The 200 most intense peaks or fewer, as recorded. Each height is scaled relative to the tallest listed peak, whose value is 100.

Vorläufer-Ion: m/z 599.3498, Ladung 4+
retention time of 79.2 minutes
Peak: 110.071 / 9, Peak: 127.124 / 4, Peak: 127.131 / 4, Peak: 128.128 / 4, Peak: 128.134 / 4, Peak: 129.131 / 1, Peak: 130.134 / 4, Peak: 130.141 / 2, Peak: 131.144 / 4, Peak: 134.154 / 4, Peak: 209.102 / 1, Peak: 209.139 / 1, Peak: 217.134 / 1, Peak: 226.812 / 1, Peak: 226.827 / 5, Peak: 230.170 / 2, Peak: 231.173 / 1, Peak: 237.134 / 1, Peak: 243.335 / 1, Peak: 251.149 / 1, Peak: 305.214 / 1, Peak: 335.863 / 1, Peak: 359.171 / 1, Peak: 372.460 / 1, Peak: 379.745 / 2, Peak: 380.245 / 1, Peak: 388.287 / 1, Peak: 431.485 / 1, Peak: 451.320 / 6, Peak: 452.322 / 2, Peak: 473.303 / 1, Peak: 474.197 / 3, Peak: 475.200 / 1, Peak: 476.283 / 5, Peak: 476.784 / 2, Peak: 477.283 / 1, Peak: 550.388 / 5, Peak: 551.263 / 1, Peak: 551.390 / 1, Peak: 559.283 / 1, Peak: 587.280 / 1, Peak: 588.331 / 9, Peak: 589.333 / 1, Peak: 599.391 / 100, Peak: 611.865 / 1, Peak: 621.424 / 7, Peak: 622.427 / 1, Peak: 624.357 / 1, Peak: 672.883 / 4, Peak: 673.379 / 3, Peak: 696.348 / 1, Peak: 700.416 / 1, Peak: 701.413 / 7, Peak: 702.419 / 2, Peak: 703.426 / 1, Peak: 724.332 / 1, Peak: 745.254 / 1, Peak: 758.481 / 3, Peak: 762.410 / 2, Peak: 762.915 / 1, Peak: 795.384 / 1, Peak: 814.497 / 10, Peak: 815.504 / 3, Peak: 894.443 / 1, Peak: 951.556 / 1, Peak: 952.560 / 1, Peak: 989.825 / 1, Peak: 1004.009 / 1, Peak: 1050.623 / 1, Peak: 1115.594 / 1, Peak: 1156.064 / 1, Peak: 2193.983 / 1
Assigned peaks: 110.071: immonium H; 127.124: reporter; 127.131: reporter; 128.128: reporter; 128.134: reporter; 129.131: reporter; 130.134: reporter; 130.141: reporter; 131.144: reporter; 134.154: reporter; 209.102: internal-HA; 209.139: internal-HV-CO; 237.134: internal-HV; 251.149: internal-IH; 305.214: tag ion; 359.171: internal-PFN; 379.745: y4^2; 380.245: y4^2 iso1; 451.320: y1; 452.322: y1 iso1; 473.303: b2; 474.197: internal-PFND; 475.200: internal-PFND iso1; 476.283: b6^2; 476.784: b6^2 iso1; 477.283: b6^2 iso2; 550.388: y2; 551.390: y2 iso1; 587.280: internal-PFNDL; 588.331: b3; 589.333: b3 iso1; 621.424: y3; 622.427: y3 iso1; 624.357: y8^2; 672.883: y9^2; 673.379: y9^2 iso1; 701.413: b4; 702.419: b4 iso1; 703.426: b4 iso2; 758.481: y4; 762.410: b11^2; 762.915: b11^2 iso1; 814.497: b5; 815.504: b5 iso1; 951.556: b6; 952.560: b6 iso1; 1050.623: b7
Peptide: [+304.2071]-PADIIHVPFNDLHAVK[+304.2071], secure, 99%
Molecular formula: C99[13C]14H178N24[15N]4O28
Calculated mass: 2393.3716 Da
Precursor mass error: -0.6 ppm
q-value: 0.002
Neutral mass: 2393.370 Da
Order not shown by the fragments: P1-A2, F9-D11

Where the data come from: The digestion used trypsin. Analysis was carried out on Orbitrap Fusion Lumos.